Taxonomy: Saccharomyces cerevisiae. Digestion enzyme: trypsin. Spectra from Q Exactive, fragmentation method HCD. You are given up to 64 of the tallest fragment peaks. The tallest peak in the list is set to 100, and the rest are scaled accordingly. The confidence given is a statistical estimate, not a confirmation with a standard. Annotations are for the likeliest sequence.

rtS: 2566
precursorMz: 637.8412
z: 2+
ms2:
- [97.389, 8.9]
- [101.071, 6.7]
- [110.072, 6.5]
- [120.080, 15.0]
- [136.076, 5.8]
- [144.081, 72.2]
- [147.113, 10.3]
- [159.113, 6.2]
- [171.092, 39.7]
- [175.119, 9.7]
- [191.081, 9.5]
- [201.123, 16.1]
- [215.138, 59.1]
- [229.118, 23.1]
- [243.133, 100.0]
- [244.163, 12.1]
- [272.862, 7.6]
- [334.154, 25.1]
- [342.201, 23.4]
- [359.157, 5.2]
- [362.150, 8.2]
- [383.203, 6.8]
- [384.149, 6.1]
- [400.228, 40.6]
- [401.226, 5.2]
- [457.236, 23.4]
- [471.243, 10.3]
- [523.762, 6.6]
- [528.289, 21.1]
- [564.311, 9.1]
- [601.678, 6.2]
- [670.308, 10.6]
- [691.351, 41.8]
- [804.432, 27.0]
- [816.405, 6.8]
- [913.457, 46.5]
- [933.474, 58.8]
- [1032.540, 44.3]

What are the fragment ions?
243.13 b2 | 215.14 a2 | 933.47 y7 | 1032.54 y8 | 691.35 y5 | 400.23 y3 | 804.43 y6 | 342.20 b3 | 229.12 int(EV) | 528.29 y4 | 201.12 int(EV-CO) | 471.24 b4 | 175.12 y1 | 383.20 y3-NH3 | 101.07 Q immonium | 136.08 Y immonium

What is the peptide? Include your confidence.
IEVEIYQPQR (99%)

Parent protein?
RNA annealing protein YRA2 (YRA2, P36036), residues 131 to 140.

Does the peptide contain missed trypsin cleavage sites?
None present.

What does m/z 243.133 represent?
m/z 243.133 is assigned as b2, that is, the first 2 residues (IE), charge 1+.

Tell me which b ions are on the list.
b2, b3 and b4.